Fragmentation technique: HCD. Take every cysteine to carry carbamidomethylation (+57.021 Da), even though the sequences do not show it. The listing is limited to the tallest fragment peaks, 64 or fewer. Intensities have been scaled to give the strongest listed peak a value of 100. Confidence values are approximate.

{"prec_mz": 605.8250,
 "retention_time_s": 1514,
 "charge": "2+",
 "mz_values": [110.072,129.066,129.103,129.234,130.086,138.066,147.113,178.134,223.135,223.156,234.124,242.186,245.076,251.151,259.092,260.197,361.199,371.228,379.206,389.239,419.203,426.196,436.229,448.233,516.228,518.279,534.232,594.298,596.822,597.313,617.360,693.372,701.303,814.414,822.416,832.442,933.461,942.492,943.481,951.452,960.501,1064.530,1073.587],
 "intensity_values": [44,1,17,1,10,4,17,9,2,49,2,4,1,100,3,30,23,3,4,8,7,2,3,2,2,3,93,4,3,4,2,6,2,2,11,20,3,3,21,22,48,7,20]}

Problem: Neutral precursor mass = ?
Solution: 1209.635 Da, from (m/z − 1.00728) × 2.

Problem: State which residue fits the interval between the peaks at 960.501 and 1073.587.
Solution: The peaks are 113.086 apart, matching leucine or isoleucine (L/I) with residue mass 113.084.

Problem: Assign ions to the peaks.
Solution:
110.072 immonium H
129.103 y1-H2O
130.086 y1-NH3
147.113 y1
223.156 a2
242.186 y2-H2O
251.151 b2
259.092 int(EE)
260.197 y2
361.199 b3-H2O
371.228 y3-H2O
379.206 b3
389.239 y3
448.233 b4-H2O
518.279 y4
594.298 b5
596.822 precursor-H2O++
597.313 precursor-NH3++
617.360 y5
693.372 b6
822.416 b7
832.442 y7
942.492 y8-H2O
943.481 y8-NH3
951.452 b8
960.501 y8
1064.530 b9
1073.587 y9

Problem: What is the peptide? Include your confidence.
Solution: HLQSQVEELK - very high

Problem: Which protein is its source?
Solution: Cerebellar degeneration-related protein 2 (CDR2, Q01850), residues 128 to 137.

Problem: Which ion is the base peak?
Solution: Assignment for m/z 251.151: b2, i.e. the first 2 residues (HL), charge 1+.

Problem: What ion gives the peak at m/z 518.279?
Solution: m/z 518.279: y4, the last 4 residues (EELK), charge 1+.